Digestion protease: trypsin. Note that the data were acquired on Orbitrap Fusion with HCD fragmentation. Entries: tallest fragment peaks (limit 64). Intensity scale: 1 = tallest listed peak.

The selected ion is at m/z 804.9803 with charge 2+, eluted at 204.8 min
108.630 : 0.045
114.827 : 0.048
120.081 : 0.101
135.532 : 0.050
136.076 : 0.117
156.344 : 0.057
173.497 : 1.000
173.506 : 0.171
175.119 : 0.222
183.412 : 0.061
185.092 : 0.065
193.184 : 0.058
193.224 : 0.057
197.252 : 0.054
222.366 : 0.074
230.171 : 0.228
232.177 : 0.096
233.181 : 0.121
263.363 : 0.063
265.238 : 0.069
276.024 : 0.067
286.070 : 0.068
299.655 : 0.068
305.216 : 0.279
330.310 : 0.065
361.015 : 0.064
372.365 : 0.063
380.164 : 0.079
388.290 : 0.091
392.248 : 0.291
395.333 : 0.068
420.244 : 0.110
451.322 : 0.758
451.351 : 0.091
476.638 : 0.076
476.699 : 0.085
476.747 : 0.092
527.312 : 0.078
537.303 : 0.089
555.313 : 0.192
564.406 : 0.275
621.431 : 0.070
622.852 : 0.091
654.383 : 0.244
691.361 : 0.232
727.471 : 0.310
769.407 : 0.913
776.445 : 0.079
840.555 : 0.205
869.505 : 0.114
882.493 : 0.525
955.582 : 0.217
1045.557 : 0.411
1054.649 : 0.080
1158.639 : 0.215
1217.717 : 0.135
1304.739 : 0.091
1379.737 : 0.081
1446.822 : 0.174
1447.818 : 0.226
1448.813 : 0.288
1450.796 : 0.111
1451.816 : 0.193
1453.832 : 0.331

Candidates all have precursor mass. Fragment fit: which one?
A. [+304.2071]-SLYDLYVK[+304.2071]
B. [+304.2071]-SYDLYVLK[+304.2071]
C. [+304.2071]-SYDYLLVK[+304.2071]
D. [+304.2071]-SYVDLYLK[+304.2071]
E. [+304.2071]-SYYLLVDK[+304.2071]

Best fit: D
Series b and y, matched ions: 4 for A, 8 for B, 6 for C, 14 for D and 6 for E.

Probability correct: 99%
Fragment ions: y_1 451.322, y_2 564.406, y_3 727.471, y_4 840.555, y_5 955.582, y_6 1054.649, y_7 1217.717, b_1 392.248, b_2 555.313, b_3 654.383, b_4 769.407, b_5 882.493, b_6 1045.557, b_7 1158.639, b_2-H2O 537.303, a_2 527.312, immonium Y 136.076, tag ion 305.216